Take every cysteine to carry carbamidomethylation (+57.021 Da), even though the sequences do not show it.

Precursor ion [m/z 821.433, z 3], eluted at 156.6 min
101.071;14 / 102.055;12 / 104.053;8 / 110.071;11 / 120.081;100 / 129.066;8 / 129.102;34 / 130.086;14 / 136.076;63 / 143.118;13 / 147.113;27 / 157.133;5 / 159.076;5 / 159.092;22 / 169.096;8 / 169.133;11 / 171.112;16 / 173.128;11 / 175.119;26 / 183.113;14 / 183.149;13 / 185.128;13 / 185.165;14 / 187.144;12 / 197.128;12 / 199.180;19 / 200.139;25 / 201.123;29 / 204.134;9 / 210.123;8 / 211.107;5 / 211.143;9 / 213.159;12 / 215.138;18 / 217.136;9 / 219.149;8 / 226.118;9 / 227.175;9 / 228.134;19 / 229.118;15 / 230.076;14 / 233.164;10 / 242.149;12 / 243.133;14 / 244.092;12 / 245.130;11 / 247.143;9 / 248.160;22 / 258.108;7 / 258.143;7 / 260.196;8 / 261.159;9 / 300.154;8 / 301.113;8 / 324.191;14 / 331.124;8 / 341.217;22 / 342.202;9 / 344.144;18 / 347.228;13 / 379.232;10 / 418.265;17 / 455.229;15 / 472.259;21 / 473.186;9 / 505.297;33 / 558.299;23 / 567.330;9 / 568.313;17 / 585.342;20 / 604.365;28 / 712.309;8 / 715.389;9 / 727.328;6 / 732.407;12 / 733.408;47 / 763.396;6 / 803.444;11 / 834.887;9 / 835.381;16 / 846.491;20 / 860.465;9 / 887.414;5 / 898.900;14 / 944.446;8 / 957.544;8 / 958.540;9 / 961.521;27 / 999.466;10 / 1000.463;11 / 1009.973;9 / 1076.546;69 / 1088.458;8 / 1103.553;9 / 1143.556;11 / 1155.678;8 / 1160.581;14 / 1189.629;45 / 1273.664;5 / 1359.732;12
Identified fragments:
147.11 y1
248.16 y2
347.23 y3
418.27 y4
505.30 y5
604.37 y6
733.41 y7
846.49 y8
961.52 y9
1076.55 y10
1189.63 y11
1359.73 y13
228.13 b2
341.22 b3
472.26 b4
585.34 b5
732.41 b6
803.44 b7
860.47 b8
1103.55 b10
1160.58 b11
1273.66 b12
129.10 y1-H2O
130.09 y1-NH3
201.12 y4-NH3 2+
210.12 b2-H2O
211.11 b2-NH3
324.19 b3-NH3
455.23 b4-NH3
567.33 b5-H2O
568.31 b5-NH3
715.39 b6-NH3
1143.56 b11-NH3
101.07 a1
200.14 a2
129.07 internal AG
143.12 internal GL-CO
159.08 internal SA
171.11 internal GL
185.17 internal VI-CO
199.18 internal LL-CO
213.16 internal VI
215.14 internal IE-CO
217.14 internal IM-CO
227.18 internal LL
229.12 internal LD
233.16 internal IF-CO
243.13 internal IE
244.09 internal NE
245.13 internal IM
258.14 internal VSA
261.16 internal IF
300.15 internal EGL
301.11 internal GNE
342.20 internal LLD
344.14 internal LDD
473.19 internal DDIE
102.06 immonium E
104.05 immonium M
120.08 immonium F
Rank 1: QVIMIFAGNEGLLDDIEVSAVTK (secure, 99%)
PTMs: none | Matched intensity: 69% | Backbone bonds with an ion: 20 of 22 | Neutral mass: 2461.277 Da | Order taken from the database: Q1-V2, N9-E10

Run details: Sample conditions: organism: microbial mat metagenome (Epsilon- and Gammaproteobacteria); material: filamentous microbial biofilm; setting: shallow-water marine gas vent, about 3 m depth; extract: total protein, Laemmli buffer and urea, in-gel trypsin digest; method: label-free nanoLC-MS/MS, C18, Q Exactive HF, data-dependent acquisition. enzyme=trypsin.